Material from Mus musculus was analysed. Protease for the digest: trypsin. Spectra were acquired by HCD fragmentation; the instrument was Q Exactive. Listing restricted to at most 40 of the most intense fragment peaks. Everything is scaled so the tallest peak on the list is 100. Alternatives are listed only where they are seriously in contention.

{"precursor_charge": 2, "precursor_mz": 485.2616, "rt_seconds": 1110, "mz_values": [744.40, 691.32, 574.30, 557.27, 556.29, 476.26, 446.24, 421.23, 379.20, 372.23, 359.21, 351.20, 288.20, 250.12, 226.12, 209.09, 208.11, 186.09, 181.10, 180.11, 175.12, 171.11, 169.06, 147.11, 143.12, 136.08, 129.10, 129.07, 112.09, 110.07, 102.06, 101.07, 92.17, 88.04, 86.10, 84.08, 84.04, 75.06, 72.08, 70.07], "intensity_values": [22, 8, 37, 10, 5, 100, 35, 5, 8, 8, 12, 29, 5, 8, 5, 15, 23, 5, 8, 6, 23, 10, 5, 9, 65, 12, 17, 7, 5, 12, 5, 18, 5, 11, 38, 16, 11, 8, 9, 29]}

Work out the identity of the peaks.
175.12: y1 | 359.21: y3 | 446.24: y4 | 574.30: y5 | 744.40: y7 | 421.23: y8^2 | 226.12: b2 | 556.29: y5-18 | 557.27: y5-17 | 208.11: b2-18 | 209.09: b2-17 | 379.20: b4-17 | 101.07: a1 | 476.26: p-18^2 | 143.12: int GI-28 | 171.11: int GI | 70.07: immonium P | 84.04: immonium Q-17 | 86.10: immonium L/I | 112.09: immonium R-17

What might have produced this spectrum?
QPGIQSPSR (99%)

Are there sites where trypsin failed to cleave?
Missed cleavages: none.